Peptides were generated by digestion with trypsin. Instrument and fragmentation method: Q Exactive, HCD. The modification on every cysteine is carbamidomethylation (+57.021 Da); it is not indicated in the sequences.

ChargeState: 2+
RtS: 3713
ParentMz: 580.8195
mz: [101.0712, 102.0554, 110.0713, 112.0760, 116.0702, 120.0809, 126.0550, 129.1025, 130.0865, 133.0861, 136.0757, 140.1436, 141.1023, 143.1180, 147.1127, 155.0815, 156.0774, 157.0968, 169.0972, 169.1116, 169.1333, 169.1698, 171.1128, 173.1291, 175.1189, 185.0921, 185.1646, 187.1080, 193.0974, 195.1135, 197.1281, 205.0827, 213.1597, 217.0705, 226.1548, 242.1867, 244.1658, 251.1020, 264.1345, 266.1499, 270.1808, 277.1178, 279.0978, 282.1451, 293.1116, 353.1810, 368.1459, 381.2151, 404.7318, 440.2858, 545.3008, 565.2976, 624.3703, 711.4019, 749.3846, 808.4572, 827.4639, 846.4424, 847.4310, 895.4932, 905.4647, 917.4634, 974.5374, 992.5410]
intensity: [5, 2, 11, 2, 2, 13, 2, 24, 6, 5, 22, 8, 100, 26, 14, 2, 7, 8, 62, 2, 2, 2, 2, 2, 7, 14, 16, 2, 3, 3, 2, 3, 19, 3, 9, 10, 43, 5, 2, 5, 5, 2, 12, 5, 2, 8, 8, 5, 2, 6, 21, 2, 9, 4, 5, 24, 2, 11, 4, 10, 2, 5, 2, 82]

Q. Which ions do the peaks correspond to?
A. 147.1127 y1 +K; 244.1658 y2 +P; 440.2858 y4 +PV; 624.3703 y6 +PS; 711.4019 y7 +S; 808.4572 y8 +P; 404.7318 y8(2+); 895.4932 y9 +S; 992.5410 y10 +P; 545.3008 y11(2+) +P; 169.0972 b2 +AP; 266.1499 b3 +P; 353.1810 b4 +S; 129.1025 y1-18; 130.0865 y1-17; 226.1548 y2-18; 974.5374 y10-18; 141.1023 a2; 157.0968 int(PS-28); 169.1333 int(PV-28); 185.0921 int(PS); 195.1135 int(PP); 197.1281 int(PV); 264.1345 int(PPS-18); 282.1451 int(PPS); 381.2151 int(PSPV); 565.2976 int(PSPSPV)

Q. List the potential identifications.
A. APPSPSPSPVPK
Probability correct: 99%